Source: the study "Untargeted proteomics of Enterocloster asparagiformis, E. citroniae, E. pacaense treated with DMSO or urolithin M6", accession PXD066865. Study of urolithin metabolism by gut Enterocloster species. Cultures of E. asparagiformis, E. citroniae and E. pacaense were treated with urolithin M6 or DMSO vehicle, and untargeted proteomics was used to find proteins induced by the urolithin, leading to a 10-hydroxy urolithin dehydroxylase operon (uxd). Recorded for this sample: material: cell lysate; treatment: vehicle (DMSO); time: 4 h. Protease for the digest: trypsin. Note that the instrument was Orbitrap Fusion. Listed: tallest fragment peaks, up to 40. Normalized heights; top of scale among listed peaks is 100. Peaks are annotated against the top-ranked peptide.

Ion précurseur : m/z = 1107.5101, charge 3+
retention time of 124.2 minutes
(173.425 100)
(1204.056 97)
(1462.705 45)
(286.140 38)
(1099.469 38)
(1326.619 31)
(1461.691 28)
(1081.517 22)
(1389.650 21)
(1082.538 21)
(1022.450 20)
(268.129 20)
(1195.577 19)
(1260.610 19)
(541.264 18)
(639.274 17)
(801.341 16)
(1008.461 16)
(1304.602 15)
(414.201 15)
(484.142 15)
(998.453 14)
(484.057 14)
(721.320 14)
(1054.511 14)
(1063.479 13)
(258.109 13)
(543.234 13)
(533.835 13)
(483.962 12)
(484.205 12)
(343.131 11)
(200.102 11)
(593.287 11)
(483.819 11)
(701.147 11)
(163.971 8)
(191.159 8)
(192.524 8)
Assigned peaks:
1081.52 → y10
541.26 → y10++
1326.62 → y13
721.32 → y14++
1204.06 → y23++
1260.61 → y24++
1389.65 → y27++
286.14 → b3
414.20 → b4
543.23 → b5
801.34 → b8
268.13 → b3-H2O
Proposed peptides:
* [Formyl]-VSAQEGNSLPVSAFSDYVDGSTPSGSSAYEKR 0.35
* none of these 0.65
Neutral mass: 3319.508 Da